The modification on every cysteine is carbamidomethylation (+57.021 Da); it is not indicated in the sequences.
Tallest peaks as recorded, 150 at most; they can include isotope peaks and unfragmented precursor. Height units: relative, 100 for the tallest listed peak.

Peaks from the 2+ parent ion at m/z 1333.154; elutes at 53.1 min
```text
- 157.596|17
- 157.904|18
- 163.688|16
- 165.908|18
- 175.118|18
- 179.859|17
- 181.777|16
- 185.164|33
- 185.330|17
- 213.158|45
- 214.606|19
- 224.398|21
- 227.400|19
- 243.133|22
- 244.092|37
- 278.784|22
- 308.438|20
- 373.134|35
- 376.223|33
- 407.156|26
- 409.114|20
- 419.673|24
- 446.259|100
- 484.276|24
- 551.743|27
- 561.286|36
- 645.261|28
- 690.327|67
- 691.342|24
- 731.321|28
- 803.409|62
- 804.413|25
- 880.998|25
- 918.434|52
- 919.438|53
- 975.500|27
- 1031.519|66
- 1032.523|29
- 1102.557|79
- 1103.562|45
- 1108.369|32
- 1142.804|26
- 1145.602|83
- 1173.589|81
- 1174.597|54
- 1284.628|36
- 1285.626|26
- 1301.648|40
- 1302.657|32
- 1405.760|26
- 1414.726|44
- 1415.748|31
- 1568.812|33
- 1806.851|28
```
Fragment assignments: {"185.164": "a2", "213.158": "b2", "243.133": "int IE", "244.092": "int EN", "373.134": "int ENE", "376.223": "b3", "407.156": "int YEN", "446.259": "y4", "561.286": "y5", "690.327": "y6", "731.321": "b6-NH3", "803.409": "y7", "804.413": "y7 iso1", "918.434": "y8", "919.438": "y8 iso1", "1031.519": "y9", "1032.523": "y9 iso1", "1102.557": "y10", "1103.562": "y10 iso1", "1173.589": "y11", "1174.597": "y11 iso1", "1284.628": "y12-NH3", "1285.626": "y12-NH3 iso1", "1301.648": "y12", "1302.657": "y12 iso1", "1414.726": "y13"}
ID: IVYENEEFNLLQAALDIEDGLEK - confident
Chemical formula: C119H185N27O42
Backbone bonds with an ion: 12 of 22
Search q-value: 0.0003
Source protein: DNA topoisomerase (ATP-hydrolyzing) (Fjoh_2473, A5FH12)
Residues: 454-476
Observed mass: 2664.293 Da
Order not shown by the fragments: I1-V2, E4-L10, G20-K23

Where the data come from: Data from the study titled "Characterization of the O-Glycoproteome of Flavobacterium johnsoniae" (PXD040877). Organism(s): Flavobacterium johnsoniae UW101. Conditions of this sample: strain: UW101; material: soluble fraction; extract: SDS-PAGE gel bands, trypsin digest. For digestion, trypsin was used. Acquisition instrument: Orbitrap Fusion Lumos.